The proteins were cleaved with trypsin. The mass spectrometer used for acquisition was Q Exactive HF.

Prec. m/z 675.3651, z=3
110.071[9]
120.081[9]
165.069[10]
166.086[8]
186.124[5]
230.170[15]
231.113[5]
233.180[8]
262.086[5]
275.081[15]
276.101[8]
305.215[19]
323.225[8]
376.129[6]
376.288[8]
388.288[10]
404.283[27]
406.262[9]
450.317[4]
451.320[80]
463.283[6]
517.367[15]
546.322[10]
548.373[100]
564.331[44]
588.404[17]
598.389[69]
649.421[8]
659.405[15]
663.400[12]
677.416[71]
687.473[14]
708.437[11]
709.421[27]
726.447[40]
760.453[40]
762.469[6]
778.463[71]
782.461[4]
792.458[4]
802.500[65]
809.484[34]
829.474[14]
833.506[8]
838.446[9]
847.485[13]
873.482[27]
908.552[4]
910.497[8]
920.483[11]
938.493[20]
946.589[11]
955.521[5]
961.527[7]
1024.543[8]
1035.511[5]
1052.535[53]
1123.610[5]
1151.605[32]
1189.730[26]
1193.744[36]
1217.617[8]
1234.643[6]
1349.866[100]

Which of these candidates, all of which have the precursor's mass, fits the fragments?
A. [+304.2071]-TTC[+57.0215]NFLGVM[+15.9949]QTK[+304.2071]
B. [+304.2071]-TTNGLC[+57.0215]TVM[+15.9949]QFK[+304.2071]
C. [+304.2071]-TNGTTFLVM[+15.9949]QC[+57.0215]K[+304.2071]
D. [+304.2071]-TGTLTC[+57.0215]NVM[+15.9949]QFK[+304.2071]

Candidate D.

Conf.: high
Interpreted peaks:
m/z 451.320: y1+
m/z 778.463: b5+
m/z 677.416: b4+
m/z 598.389: y2+
m/z 1052.535: b7+
m/z 564.331: b3+
m/z 760.453: b5-H2O+
m/z 726.447: y3+
m/z 809.484: y4-CH4SO+
m/z 1151.605: b8+
m/z 709.421: y3-NH3+
m/z 873.482: y4+
m/z 938.493: b6+
m/z 305.215: tag ion
m/z 659.405: b4-H2O+
m/z 275.081: internal-C[+57.0215]N
m/z 708.437: y3-H2O+
m/z 920.483: b6-H2O+
m/z 546.322: b3-H2O+
m/z 120.081: imm F
m/z 406.262: b1+
m/z 1024.543: a7+
m/z 649.421: a4+
m/z 276.101: internal-M[+15.9949]Q
m/z 910.497: a6+
m/z 376.129: internal-TC[+57.0215]N
m/z 463.283: b2+
m/z 1234.643: b9-CH4SO+
m/z 1123.610: a8+
m/z 1035.511: b7-NH3+
m/z 955.521: y5-NH3+
m/z 262.086: internal-TC[+57.0215]
m/z 908.552: y5-CH4SO+